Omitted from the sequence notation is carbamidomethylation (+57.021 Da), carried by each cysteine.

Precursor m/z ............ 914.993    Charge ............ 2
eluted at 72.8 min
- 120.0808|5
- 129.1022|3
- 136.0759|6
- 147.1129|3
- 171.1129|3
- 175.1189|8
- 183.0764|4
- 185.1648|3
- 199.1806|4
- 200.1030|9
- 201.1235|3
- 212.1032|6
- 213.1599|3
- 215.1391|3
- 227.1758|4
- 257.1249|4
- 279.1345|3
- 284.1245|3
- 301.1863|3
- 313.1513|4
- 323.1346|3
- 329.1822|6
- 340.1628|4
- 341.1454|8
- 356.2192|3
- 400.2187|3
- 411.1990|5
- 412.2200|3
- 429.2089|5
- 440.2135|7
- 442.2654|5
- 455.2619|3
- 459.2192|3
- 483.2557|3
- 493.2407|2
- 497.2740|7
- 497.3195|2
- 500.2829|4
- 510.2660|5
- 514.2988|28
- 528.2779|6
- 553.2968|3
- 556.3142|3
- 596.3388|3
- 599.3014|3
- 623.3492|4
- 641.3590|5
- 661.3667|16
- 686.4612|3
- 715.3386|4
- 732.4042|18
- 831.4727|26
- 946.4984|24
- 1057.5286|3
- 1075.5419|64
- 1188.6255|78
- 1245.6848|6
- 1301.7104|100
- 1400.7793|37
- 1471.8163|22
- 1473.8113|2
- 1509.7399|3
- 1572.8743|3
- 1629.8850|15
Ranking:
* AQGTAVLIEDVAFPLER: confident, 99%
Modified residues: none | Backbone bonds with an ion: 13 of 16 | Order not fixed by the main ion series: A1-Q2, P14-E16
Assigned peaks: 1301.7104 is y11, 1188.6255 is y10, 1075.5419 is y9, 1400.7793 is y12, 514.2988 is y4, 831.4727 is y7, 946.4984 is y8, 1471.8163 is y13, 732.4042 is y6, 661.3667 is y5, 1629.8850 is y15, 200.1030 is b2, 175.1189 is y1, 341.1454 is b4-NH3, 497.2740 is y4-NH3, 329.1822 is int(GTAV), 528.2779 is b6, 510.2660 is b6-H2O, 429.2089 is b5, 120.0808 is immonium F, 411.1990 is b5-H2O, 641.3590 is b7, 340.1628 is b4-H2O, 183.0764 is b2-NH3, 623.3492 is b7-H2O, 257.1249 is b3, 500.2829 is a6, 199.1806 is int(LI-CO), 227.1758 is int(LI), 400.2187 is y3-NH3, 356.2192 is int(LIE), 185.1648 is int(VL-CO), 171.1129 is int(AV), 1572.8743 is y14, 1057.5286 is y9-H2O, 213.1599 is int(VL)

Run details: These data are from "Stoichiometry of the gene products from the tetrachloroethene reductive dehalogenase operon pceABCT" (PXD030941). Cleaved with trypsin. Mass spectrometer: Orbitrap Exploris 480.